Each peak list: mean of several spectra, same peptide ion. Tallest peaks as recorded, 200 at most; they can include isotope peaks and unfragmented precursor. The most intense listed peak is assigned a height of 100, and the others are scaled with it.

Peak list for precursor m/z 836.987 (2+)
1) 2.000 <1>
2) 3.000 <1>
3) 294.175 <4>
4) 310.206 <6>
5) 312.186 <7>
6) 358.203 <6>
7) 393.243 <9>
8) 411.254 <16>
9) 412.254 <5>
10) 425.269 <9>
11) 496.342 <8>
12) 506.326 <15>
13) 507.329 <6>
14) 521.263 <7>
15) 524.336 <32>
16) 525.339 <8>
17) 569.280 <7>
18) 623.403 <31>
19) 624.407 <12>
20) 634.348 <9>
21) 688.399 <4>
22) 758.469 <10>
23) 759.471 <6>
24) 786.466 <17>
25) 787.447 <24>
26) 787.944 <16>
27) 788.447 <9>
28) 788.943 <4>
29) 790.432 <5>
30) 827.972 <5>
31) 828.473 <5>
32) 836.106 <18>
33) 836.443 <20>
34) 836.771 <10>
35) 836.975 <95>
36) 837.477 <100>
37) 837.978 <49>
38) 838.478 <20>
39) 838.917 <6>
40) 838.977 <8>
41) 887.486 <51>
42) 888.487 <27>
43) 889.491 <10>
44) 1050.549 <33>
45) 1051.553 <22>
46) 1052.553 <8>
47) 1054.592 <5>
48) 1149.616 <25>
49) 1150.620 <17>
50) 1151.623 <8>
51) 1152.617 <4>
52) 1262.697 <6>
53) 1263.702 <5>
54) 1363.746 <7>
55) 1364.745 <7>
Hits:
1) VPITIVYPGVLYGPGK (99%)
PTMs: none; Formula: C82H129N17O20; Intensity explained: 91%; Backbone bonds with an ion: 10 of 15; Order not fixed by the main ion series: P2-I3, G9-V10, G13-K16
What each peak is: 837.477 (parent 2+ 13C), 836.975 (parent 2+), 887.486 (y9), 837.978 (parent 2+ 13C2), 1050.549 (y10), 524.336 (b5), 623.403 (b6), 888.487 (y9 13C), 1149.616 (y11), 787.447 (y15 2+), 1051.553 (y10 13C), 838.478 (parent 2+ 13C3), 1150.620 (y11 13C), 786.466 (b7), 787.944 (y15 2+ 13C), 411.254 (b4), 506.326 (b5-H2O), 624.407 (b6 13C), 758.469 (a7), 889.491 (y9 13C2), 425.269 (int(PITI)), 788.447 (y15 2+ 13C2), 393.243 (b4-H2O), 634.348 (y6), 525.339 (b5 13C), 1151.623 (y11 13C2), 496.342 (a5), 1052.553 (y10 13C2), 521.263 (y5), 1363.746 (y13), 1364.745 (y13 13C), 312.186 (int(PIT)), 1262.697 (y12), 759.471 (a7 13C), 358.203 (y4), 507.329 (b5-H2O 13C), 310.206 (b3), 828.473 (parent-H2O 2+ 13C), 827.972 (parent-H2O 2+), 1263.702 (y12 13C), 790.432 (y8), 412.254 (b4 13C), 294.175 (int(PIT-H2O)), 788.943 (y15 2+ 13C3), 1152.617 (y11 13C3)

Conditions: Species sampled: Zea mays. Method used for fragmentation: CID.